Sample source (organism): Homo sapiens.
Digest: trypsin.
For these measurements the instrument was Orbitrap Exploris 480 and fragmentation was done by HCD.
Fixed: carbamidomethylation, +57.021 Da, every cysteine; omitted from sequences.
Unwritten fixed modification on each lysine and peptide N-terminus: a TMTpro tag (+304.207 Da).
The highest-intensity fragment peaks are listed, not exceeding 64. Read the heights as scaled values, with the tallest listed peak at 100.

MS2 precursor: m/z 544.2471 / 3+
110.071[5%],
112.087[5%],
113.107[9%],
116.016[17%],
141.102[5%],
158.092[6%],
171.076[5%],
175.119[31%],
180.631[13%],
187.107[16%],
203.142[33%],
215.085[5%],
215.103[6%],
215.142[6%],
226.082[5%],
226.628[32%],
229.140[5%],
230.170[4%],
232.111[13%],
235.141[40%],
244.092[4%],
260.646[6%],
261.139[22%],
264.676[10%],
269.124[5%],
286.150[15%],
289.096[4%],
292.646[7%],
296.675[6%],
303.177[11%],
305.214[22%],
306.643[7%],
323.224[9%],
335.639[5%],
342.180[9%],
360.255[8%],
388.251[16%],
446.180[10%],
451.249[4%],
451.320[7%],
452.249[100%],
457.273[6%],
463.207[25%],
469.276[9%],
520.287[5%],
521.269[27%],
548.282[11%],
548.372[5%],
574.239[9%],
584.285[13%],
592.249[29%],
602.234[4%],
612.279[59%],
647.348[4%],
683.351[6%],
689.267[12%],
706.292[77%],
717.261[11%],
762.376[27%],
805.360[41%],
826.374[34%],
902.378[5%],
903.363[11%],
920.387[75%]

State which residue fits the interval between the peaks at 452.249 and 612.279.
Here the gap is 160.030, a match for cysteine (C) with carbamidomethylation with its residue mass of 160.031.

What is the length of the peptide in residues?
Residue count: 10.

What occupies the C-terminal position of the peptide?
Arginine, i.e. R.

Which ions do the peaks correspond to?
[(175.119, "y1"), (303.177, "y2"), (463.207, "y3"), (592.249, "y4"), (706.292, "y5"), (805.360, "y6"), (920.387, "y7"), (452.249, "b1"), (612.279, "b2"), (826.374, "b4"), (158.092, "y1-NH3"), (286.150, "y2-NH3"), (446.180, "y3-NH3"), (574.239, "y4-H2O"), (689.267, "y5-NH3"), (902.378, "y7-H2O"), (903.363, "y7-NH3"), (548.282, "b2-CH4SO"), (647.348, "b3-CH4SO"), (762.376, "b4-CH4SO"), (584.285, "a2"), (683.351, "a3"), (187.107, "int(VD-CO)"), (215.103, "int(VD)"), (226.082, "int(NE-H2O)"), (244.092, "int(NE)"), (289.096, "int(CQ)"), (112.087, "imm. R-NH3"), (305.214, "intact tag")]

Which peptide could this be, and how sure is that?
#1 M[+15.9949]CVDVNECQR | confident

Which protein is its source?
Fibulin-1 (FBLN1, P23142), residues 396 to 405.

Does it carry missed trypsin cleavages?
None.

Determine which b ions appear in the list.
b1, b2 and b4.

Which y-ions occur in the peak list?
y1, y2, y3, y4, y5, y6 and y7.